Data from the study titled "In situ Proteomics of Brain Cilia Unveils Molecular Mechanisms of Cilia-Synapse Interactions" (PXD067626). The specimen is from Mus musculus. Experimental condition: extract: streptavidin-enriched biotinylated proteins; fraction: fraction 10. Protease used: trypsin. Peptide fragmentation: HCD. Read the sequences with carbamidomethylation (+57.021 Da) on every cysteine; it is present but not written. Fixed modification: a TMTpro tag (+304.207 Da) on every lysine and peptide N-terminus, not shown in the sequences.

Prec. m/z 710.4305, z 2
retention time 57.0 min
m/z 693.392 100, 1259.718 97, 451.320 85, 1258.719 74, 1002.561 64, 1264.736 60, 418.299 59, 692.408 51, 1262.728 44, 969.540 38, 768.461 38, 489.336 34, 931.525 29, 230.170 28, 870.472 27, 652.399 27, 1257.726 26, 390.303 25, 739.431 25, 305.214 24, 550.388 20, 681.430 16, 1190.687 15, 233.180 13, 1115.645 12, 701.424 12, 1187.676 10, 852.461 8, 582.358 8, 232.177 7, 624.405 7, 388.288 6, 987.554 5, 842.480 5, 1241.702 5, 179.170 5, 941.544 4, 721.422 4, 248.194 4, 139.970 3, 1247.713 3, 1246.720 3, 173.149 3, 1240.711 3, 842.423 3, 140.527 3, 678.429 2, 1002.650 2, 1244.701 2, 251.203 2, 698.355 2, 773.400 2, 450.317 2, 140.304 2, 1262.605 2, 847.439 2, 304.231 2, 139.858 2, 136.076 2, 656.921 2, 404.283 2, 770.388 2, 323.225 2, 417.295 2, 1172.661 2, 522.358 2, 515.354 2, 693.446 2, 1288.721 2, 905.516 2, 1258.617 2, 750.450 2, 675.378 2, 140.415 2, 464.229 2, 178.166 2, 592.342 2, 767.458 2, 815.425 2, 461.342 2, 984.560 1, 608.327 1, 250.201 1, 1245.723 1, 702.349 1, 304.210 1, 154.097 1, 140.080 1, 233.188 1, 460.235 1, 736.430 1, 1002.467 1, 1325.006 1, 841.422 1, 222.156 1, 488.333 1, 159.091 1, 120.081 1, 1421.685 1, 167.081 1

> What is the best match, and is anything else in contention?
{"IAYSMVK": "99%"}

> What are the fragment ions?
- y1, 451.320
- y2, 550.388
- y3, 681.430
- y4, 768.461
- y5, 931.525
- y6, 1002.561
- b1, 418.299
- b2, 489.336
- b3, 652.399
- b4, 739.431
- b5, 870.472
- b6, 969.540
- y4-H2O, 750.450
- y6-H2O, 984.560
- b4-H2O, 721.422
- b5-H2O, 852.461
- a1, 390.303
- a2, 461.342
- a3, 624.405
- a5, 842.480
- a6, 941.544
- p-H2O^2, 701.424
- imm Y, 136.076
- intact tag, 305.214